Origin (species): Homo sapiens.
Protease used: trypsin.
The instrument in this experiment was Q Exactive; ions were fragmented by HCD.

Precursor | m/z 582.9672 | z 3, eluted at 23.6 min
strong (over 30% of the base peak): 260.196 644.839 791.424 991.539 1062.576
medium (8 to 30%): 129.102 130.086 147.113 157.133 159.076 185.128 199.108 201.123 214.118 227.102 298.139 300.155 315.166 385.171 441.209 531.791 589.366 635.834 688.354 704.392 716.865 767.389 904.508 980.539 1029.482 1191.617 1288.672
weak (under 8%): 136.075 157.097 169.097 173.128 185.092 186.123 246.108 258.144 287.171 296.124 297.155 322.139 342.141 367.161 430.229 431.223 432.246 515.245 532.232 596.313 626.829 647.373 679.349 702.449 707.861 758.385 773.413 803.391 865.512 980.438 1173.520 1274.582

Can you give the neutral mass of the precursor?
1745.880 Da = 3 × (m/z − 1.00728).

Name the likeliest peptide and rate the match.
GGVTGSPEASISGSKGDLK
Est. probability: 99%

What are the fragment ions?
y1-H2O 129.10
y1-NH3 130.09
y1 147.11
int(GV) 157.10
int(TG) 159.08
int(VT-CO) 173.13
int(SP) 185.09
a3 186.12
int(PE-CO) 199.11
int(VT) 201.12
b3 214.12
int(PE) 227.10
int(TGS) 246.11
int(GVT) 258.14
y2 260.20
a4 287.17
b4-H2O 297.16
int(PEA) 298.14
b4 315.17
int(SPEA) 385.17
y4 432.25
b6-H2O 441.21
y11²⁺ 531.79
y12²⁺ 596.31
y13-H2O²⁺ 635.83
y13²⁺ 644.84
y6 647.37
y14-H2O²⁺ 679.35
y14²⁺ 688.35
y7 704.39
y15-H2O²⁺ 707.86
y15²⁺ 716.87
y16-H2O²⁺ 758.39
y16²⁺ 767.39
y8-H2O 773.41
y8 791.42
y9 904.51
y10 991.54
y11 1062.58
y12 1191.62
y13 1288.67

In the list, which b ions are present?
b3 and b4.

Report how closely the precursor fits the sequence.
Calc. m/z 582.9671, error +0.1 ppm.

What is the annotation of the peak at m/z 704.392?
Ion: y7. m/z: 704.392. Corresponds to the last 7 residues (GSKGDLK), charge 1+.

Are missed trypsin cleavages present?
1 (after K15).